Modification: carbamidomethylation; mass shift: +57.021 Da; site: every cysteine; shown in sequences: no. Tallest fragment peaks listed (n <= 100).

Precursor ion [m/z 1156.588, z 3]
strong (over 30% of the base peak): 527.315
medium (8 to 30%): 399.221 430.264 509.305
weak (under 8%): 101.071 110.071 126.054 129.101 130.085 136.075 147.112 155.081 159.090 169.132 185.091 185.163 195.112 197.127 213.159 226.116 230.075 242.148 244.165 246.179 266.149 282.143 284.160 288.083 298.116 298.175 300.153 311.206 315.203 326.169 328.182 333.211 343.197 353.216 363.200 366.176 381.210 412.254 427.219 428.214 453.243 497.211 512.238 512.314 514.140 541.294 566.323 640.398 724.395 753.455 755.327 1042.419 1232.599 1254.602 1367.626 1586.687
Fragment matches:
147.112	y1
246.179	y2
333.211	y3
430.264	y4
527.315	y5
640.398	y6
213.159	b2
328.182	b3
399.221	b4
1232.599	b11
129.101	y1-H2O
130.085	y1-NH3
315.203	y3-H2O
412.254	y4-H2O
509.305	y5-H2O
381.210	b4-H2O
185.163	a2
169.132	int. PV-CO
185.091	int. PS
195.112	int. PP
197.127	int. PV
230.075	int. DN
242.148	int. LQ
266.149	int. PSV-H2O
282.143	int. PPS
284.160	int. PSV
288.083	int. DGD
298.175	int. TPV
300.153	int. IDA
326.169	int. PVE
343.197	int. GIAT
427.219	int. TPVE
428.214	int. DALQ
755.327	int. PVEWQD
101.071	Imm-Q
136.075	Imm-Y
159.090	Imm-W
Sequence: VIDALQLSDNYGIATPVEWQDGDDVIIPPSVK (prob. 90%)
PTMs: none
Monoisotopic mass: 3466.7508 Da
Explained intensity: 86%
Bond coverage: 10 of 31
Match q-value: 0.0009

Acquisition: Proteolysis: trypsin. Note that the data were acquired on Q Exactive with HCD fragmentation.